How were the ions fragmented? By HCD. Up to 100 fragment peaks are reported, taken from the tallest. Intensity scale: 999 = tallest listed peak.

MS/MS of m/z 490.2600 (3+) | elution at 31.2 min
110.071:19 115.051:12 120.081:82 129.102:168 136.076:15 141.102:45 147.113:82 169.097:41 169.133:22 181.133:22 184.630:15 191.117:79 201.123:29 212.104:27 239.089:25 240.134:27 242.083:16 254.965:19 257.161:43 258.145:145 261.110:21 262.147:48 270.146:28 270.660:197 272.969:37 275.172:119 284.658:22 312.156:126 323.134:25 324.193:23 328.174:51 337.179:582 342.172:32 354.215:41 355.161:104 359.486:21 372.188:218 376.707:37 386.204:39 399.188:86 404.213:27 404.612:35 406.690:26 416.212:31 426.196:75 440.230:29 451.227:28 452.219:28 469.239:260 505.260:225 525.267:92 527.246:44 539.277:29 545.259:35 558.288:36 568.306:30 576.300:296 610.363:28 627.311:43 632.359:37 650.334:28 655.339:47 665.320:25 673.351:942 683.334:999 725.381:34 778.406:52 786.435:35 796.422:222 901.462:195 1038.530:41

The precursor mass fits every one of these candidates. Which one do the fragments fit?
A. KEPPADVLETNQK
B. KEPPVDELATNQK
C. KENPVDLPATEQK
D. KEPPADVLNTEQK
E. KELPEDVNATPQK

(C)

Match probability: 99%
Peak annotations: y1-H2O at 129.102 | internal-PA-CO at 141.102 | y1 at 147.113 | internal-PA at 169.097 | internal-NP at 212.104 | b2-H2O at 240.134 | y2-H2O at 257.161 | b2 at 258.145 | internal-PAT at 270.146 | y2 at 275.172 | b5 2+ at 284.658 | internal-PVD at 312.156 | y6-H2O 2+ at 328.174 | y6 2+ at 337.179 | b6 2+ at 342.172 | b3-NH3 at 355.161 | b3 at 372.188 | y3-H2O at 386.204 | internal-PATE at 399.188 | y3 at 404.213 | internal-NPVD at 426.196 | b4-NH3 at 452.219 | b4 at 469.239 | y4 at 505.260 | internal-PATEQ at 527.246 | y5-H2O at 558.288 | b5 at 568.306 | y5 at 576.300 | y6-H2O at 655.339 | b6-H2O at 665.320 | y6 at 673.351 | b6 at 683.334 | b7-H2O at 778.406 | y7 at 786.435 | b7 at 796.422 | y8 at 901.462